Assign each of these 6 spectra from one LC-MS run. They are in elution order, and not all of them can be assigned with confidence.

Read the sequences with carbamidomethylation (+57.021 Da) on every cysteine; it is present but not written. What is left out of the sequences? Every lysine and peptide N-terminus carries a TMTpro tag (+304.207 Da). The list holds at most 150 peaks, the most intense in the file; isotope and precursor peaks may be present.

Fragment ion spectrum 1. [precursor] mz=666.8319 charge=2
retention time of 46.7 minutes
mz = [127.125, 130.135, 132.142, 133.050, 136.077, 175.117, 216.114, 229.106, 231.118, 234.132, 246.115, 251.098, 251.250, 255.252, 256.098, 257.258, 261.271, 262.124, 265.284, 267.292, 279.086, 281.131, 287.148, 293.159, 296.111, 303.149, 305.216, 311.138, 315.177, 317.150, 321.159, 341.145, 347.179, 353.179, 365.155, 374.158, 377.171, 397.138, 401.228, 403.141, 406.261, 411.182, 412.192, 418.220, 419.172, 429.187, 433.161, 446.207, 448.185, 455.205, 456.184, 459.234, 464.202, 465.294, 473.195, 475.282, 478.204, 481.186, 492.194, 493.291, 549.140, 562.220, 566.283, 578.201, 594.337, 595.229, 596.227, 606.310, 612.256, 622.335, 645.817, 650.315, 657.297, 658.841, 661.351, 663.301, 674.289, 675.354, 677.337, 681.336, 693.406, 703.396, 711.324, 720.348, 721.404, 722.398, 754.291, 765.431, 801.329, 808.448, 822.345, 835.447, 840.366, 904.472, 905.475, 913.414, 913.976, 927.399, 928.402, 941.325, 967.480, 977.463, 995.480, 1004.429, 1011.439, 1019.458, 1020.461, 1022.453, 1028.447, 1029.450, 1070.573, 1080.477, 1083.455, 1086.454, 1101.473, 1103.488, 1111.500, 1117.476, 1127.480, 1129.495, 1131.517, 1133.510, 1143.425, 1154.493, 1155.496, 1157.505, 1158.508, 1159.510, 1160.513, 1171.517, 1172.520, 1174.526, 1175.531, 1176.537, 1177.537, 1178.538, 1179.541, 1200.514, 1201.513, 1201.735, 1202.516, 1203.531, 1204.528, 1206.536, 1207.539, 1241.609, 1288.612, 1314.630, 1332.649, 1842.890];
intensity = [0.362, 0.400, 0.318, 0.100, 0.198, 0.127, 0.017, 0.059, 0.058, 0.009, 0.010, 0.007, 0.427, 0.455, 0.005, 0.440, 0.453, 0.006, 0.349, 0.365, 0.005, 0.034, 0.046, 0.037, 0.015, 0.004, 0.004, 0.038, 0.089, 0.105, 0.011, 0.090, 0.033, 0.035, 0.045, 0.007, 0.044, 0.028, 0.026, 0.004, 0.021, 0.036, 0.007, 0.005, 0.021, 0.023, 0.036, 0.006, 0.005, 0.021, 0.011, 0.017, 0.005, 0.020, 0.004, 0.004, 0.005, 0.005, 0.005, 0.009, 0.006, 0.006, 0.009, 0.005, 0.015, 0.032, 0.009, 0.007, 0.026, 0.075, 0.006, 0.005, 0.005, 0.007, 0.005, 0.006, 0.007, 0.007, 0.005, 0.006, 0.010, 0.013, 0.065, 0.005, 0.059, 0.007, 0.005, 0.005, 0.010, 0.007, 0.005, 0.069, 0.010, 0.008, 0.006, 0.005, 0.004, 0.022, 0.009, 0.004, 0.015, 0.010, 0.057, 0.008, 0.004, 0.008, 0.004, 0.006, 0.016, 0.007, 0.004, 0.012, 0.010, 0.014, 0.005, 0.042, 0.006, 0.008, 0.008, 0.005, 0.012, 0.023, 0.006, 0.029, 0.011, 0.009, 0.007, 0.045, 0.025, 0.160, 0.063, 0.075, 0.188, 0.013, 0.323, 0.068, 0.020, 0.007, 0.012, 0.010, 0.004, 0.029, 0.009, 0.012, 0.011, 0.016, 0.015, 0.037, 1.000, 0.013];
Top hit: TSEVNCYR
ID confidence: 90%
Other possibilities: none
Assignments: 127.125 reporter; 130.135 reporter; 132.142 reporter; 136.077 immonium Y; 175.117 y1; 305.216 cleaved tag; 321.159 y2-17; 406.261 b1; 464.202 y7^2; 465.294 a2; 475.282 b2-18; 481.186 y3-17; 493.291 b2; 594.337 a3; 595.229 y4-17; 596.227 y4-17 isotope; 612.256 y4; 622.335 b3; 693.406 a4; 703.396 b4-18; 711.324 y5; 721.404 b4; 835.447 b5; 840.366 y6; 927.399 y7; 928.402 y7 isotope; 967.480 a6; 977.463 b6-18; 995.480 b6; 1332.649 precursor

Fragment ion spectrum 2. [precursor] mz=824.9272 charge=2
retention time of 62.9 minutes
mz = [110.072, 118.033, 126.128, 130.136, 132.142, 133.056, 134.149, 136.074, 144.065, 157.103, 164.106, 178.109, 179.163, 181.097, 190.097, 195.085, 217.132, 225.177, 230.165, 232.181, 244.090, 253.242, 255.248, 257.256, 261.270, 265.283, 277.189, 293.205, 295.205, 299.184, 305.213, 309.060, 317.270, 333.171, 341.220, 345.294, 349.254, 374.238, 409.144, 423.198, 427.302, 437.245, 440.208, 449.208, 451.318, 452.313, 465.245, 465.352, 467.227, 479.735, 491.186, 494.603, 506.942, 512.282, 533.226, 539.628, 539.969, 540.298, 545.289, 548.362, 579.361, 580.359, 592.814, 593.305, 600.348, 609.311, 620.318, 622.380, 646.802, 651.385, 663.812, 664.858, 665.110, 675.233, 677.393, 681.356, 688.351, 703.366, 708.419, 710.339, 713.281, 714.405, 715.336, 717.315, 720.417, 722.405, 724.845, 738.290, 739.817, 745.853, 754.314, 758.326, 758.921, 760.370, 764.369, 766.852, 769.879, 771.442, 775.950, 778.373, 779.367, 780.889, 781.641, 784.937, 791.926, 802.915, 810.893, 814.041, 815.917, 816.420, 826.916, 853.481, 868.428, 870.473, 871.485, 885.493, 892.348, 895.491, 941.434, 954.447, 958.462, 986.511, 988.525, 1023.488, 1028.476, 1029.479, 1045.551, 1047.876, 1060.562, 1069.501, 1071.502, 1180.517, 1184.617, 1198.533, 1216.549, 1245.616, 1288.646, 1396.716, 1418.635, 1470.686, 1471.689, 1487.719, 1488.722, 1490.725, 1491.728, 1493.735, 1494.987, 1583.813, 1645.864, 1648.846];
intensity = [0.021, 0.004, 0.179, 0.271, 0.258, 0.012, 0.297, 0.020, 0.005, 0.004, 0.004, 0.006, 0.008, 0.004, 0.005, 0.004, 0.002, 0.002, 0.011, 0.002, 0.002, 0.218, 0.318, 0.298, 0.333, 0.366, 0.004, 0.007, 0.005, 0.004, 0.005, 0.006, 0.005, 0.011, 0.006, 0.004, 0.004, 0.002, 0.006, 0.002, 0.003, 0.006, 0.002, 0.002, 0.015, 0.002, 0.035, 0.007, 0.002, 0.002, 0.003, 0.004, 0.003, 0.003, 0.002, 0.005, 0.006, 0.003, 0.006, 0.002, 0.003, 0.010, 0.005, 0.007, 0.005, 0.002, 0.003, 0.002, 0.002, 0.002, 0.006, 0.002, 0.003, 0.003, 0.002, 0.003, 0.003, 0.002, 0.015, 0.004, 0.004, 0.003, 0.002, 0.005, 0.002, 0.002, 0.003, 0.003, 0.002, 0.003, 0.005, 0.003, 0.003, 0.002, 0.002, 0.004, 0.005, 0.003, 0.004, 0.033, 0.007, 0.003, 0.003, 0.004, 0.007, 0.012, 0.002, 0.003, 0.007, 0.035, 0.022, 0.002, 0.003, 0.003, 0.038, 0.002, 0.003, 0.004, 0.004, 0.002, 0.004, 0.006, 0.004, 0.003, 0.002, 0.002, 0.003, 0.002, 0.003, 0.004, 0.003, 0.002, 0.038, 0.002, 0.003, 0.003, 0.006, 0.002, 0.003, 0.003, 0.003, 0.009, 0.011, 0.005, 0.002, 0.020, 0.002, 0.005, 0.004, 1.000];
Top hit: CPTDYQEK
ID confidence: 90%
Other possibilities: none
Assignments: 126.128 reporter; 130.136 reporter; 132.142 reporter; 134.149 reporter; 136.074 immonium Y; 305.213 cleaved tag; 437.245 a1; 451.318 y1; 465.245 b1; 580.359 y2; 592.814 y7^2; 708.419 y3; 760.370 b4-18; 778.373 b4; 815.917 precursor-18^2; 816.420 precursor-17^2; 853.481 y4-18; 871.485 y4; 941.434 b5; 986.511 y5; 1069.501 b6; 1180.517 b7-18; 1184.617 y7; 1198.533 b7; 1648.846 precursor

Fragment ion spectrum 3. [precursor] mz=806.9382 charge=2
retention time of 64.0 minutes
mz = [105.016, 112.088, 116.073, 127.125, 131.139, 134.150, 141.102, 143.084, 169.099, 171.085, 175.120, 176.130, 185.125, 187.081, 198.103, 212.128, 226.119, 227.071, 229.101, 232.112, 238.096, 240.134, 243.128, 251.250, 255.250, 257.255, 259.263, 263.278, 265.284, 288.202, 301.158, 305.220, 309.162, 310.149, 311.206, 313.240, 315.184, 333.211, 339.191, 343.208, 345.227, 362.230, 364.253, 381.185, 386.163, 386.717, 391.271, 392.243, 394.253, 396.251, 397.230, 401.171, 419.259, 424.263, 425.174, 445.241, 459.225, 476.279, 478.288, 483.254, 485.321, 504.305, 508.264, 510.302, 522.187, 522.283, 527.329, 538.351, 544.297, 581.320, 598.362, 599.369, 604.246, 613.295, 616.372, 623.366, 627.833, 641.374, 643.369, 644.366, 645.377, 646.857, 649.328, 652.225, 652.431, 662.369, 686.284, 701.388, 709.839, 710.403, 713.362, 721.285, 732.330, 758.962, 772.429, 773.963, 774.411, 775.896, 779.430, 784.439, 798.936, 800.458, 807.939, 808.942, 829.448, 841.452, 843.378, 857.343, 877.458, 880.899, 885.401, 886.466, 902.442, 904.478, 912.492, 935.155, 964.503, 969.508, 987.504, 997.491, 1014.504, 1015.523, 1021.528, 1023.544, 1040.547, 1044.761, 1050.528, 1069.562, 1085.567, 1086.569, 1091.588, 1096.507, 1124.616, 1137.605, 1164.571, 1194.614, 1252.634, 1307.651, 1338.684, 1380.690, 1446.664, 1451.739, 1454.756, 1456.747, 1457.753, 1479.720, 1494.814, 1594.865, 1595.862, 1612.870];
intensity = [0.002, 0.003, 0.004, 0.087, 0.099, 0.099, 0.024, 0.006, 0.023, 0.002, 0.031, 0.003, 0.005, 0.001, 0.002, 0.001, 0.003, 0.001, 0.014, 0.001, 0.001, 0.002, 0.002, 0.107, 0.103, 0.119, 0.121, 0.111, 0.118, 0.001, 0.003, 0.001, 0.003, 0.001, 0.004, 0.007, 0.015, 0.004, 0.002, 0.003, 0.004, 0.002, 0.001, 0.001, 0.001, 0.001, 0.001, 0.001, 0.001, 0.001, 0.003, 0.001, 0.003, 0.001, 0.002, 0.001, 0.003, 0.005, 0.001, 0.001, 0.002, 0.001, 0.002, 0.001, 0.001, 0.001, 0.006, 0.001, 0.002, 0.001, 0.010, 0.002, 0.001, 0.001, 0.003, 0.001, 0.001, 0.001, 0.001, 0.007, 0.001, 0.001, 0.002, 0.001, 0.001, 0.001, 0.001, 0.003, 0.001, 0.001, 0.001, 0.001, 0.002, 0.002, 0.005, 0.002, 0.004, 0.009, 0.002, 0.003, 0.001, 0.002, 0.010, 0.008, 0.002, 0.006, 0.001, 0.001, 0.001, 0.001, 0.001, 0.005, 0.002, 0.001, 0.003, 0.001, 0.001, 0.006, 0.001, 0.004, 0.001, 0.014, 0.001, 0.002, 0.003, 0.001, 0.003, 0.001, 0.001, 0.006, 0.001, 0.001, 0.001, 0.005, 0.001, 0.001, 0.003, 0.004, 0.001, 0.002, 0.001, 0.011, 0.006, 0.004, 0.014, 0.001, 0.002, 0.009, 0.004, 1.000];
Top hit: GGGPAGAGGEAPAALR
ID confidence: 60%
Other possibilities: none
Assignments: 112.088 immonium R-17; 127.125 reporter; 131.139 reporter; 134.150 reporter; 175.120 y1; 288.202 y2; 362.230 b1; 419.259 b2; 476.279 b3; 510.302 y5-17; 527.329 y5; 598.362 y6; 599.369 y6 isotope; 616.372 a5; 644.366 b5; 701.388 b6; 772.429 b7; 784.439 y8; 829.448 b8; 841.452 y9; 886.466 b9; 912.492 y10; 969.508 y11; 997.491 b10-18; 1015.523 b10; 1040.547 y12; 1086.569 b11; 1137.605 y13; 1194.614 y14; 1307.651 b14-18; 1612.870 precursor

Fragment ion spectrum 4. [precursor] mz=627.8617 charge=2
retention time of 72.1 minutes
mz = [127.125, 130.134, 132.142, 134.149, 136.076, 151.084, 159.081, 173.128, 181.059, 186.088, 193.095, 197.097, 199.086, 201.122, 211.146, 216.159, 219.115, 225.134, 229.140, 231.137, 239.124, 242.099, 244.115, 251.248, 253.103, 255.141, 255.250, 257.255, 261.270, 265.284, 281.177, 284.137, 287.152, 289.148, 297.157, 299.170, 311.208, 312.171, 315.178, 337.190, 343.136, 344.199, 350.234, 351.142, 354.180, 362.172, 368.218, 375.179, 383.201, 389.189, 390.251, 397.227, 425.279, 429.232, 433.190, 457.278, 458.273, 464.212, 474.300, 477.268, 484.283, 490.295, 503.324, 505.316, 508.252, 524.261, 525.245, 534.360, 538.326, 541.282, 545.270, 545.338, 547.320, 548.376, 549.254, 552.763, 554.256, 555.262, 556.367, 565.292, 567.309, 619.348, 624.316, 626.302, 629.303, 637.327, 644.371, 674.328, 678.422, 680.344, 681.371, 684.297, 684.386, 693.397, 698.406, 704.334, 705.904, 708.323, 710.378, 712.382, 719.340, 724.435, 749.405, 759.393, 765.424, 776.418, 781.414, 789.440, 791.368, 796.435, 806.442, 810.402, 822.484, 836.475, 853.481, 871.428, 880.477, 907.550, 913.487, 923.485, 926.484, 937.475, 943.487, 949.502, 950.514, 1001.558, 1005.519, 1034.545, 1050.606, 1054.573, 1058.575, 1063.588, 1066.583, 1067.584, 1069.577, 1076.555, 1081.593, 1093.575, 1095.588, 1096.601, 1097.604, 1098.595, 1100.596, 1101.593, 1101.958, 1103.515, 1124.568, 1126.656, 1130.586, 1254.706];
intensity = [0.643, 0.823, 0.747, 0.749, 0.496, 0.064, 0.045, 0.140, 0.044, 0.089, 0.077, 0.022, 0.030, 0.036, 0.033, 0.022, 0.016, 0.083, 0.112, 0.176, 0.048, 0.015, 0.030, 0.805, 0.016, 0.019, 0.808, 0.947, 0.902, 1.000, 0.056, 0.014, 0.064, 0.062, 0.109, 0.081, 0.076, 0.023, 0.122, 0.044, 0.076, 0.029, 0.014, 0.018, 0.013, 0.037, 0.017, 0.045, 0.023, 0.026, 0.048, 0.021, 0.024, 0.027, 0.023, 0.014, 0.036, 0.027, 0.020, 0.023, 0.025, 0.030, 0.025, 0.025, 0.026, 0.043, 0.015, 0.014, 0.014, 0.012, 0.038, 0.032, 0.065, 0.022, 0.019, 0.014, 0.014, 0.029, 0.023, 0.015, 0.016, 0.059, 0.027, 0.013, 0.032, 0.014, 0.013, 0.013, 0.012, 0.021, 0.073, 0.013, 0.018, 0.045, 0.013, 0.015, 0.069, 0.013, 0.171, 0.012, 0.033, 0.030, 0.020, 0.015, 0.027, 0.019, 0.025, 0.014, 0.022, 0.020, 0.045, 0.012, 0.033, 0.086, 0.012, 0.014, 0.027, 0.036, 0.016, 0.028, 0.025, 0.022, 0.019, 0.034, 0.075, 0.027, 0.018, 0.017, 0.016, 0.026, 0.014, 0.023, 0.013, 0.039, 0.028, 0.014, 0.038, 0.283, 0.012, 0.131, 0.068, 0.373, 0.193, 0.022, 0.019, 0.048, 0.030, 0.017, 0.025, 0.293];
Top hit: NAGYAVSLR
ID confidence: 90%
Other possibilities: none
Assignments: 127.125 reporter; 130.134 reporter; 132.142 reporter; 134.149 reporter; 136.076 immonium Y; 229.140 y4-17^2; 457.278 y4-17; 474.300 y4; 490.295 b2; 545.338 y5; 547.320 b3; 619.348 precursor-17^2; 710.378 b4; 765.424 y7; 781.414 b5; 836.475 y8; 880.477 b6; 949.502 b7-18; 1063.588 b8-17; 1254.706 precursor

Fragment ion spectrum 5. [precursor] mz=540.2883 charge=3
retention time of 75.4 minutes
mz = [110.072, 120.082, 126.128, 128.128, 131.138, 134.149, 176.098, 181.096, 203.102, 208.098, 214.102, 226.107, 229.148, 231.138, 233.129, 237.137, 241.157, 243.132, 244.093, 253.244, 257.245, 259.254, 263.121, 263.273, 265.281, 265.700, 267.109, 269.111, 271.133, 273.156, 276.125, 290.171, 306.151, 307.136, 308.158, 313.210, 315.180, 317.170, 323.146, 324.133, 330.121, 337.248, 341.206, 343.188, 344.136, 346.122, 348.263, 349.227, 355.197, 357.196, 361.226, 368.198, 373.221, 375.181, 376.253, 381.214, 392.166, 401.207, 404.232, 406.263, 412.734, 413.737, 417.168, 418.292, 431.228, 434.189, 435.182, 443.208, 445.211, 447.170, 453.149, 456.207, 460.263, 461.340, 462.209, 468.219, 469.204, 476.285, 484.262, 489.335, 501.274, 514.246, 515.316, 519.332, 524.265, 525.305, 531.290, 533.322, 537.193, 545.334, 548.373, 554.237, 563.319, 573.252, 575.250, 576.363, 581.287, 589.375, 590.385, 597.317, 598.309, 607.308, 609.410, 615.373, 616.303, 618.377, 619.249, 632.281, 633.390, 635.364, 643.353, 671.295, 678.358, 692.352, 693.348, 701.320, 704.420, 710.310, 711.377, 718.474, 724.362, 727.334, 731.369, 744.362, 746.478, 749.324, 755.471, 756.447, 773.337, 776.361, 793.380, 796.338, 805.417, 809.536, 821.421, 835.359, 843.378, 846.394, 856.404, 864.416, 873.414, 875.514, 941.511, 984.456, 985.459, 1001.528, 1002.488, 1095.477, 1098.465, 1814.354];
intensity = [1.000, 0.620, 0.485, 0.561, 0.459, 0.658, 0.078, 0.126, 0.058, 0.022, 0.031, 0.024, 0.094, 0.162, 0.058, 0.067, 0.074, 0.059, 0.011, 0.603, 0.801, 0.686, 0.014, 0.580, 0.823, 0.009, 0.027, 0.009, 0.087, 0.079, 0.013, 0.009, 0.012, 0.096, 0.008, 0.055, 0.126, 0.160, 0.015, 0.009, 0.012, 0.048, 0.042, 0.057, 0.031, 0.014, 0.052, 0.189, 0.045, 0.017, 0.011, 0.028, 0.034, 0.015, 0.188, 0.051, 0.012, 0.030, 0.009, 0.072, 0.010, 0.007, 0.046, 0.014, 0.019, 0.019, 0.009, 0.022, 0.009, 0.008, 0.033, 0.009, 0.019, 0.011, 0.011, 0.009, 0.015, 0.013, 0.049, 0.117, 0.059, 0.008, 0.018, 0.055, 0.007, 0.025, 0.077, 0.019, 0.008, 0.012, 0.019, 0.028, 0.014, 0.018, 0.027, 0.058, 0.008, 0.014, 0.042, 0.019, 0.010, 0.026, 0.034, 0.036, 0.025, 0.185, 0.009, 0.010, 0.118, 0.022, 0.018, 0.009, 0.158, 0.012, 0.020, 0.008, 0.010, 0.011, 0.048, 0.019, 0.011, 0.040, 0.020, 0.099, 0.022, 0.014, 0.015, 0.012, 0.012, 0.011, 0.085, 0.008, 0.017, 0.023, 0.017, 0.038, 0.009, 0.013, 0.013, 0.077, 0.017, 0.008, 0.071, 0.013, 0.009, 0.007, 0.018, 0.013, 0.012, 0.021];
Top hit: AISGLEQDQPTR
ID confidence: 90%
Other possibilities: none
Assignments: 126.128 reporter; 128.128 reporter; 131.138 reporter; 134.149 reporter; 348.263 a1; 373.221 y3; 376.253 b1; 461.340 a2; 489.335 b2; 501.274 y4; 548.373 a3; 576.363 b3; 615.373 b4-18; 616.303 y5; 633.390 b4; 718.474 a5; 727.334 y6-17; 744.362 y6; 746.478 b5; 873.414 y7; 875.514 b6

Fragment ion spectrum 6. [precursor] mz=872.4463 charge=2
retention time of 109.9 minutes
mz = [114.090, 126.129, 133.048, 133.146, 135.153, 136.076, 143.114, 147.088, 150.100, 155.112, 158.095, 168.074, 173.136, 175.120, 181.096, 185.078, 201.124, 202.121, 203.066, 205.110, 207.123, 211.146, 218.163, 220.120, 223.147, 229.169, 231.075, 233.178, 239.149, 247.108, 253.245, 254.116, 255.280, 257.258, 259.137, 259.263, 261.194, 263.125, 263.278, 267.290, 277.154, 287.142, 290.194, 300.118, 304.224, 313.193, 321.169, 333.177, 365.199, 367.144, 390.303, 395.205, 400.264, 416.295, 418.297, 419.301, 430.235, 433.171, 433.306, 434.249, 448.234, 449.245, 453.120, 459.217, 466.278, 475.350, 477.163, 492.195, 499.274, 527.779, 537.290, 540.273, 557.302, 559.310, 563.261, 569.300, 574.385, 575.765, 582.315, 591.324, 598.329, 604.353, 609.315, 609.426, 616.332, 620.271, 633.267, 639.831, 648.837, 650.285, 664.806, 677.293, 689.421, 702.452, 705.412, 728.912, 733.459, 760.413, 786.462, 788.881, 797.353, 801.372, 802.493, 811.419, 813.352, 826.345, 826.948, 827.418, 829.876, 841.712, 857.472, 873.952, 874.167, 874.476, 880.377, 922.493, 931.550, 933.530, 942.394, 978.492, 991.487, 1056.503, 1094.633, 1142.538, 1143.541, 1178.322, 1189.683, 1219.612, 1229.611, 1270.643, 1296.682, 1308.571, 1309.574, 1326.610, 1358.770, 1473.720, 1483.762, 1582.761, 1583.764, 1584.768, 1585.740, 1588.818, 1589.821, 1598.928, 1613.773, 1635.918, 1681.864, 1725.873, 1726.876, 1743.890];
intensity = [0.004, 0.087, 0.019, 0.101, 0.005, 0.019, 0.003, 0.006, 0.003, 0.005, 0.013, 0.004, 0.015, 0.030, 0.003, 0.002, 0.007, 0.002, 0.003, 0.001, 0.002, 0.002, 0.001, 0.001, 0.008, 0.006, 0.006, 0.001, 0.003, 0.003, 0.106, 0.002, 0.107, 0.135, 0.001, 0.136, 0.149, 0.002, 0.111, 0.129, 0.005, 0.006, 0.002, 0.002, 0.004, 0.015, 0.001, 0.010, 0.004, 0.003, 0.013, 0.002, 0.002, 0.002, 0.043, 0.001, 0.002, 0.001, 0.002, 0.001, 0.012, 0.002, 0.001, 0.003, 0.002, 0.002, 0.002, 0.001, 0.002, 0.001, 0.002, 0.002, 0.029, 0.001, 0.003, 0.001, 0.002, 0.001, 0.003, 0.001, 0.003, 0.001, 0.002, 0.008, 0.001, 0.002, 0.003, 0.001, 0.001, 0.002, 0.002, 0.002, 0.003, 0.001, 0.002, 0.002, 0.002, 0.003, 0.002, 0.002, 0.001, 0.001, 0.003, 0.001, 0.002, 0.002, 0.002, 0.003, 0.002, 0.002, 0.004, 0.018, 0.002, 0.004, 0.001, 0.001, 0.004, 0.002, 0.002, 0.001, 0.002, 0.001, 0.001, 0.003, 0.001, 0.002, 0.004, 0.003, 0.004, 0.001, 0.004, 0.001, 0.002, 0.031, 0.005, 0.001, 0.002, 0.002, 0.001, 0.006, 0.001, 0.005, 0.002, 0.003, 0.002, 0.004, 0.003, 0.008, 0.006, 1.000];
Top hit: LPSSIEYSDLCR
ID confidence: 90%
Other possibilities: none
Assignments: 126.129 reporter; 133.146 reporter; 135.153 reporter; 136.076 immonium Y; 158.095 y1-17; 175.120 y1; 390.303 a1; 418.297 b1; 419.301 b1 isotope; 448.234 y3; 563.261 y4; 574.385 a3; 633.267 y5-17; 650.285 y5; 689.421 b4; 802.493 b5; 813.352 y6; 931.550 b6; 942.394 y7; 1296.682 b9; 1308.571 y11-18; 1309.574 y11-17; 1326.610 y11; 1743.890 precursor

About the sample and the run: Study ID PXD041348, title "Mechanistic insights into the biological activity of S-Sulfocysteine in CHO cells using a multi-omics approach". organism=Cricetulus griseus. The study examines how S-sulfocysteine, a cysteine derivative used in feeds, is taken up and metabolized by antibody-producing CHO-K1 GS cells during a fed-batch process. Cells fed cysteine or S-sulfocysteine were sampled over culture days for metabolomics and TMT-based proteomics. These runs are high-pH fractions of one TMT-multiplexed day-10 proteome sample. Conditions of this sample: run type: fraction series; strain: CHO-K1 GS; material: cells; extract: tryptic peptides, high pH reversed-phase fraction; fraction: fraction 2. For digestion, trypsin was used. Data were collected on timsTOF Pro.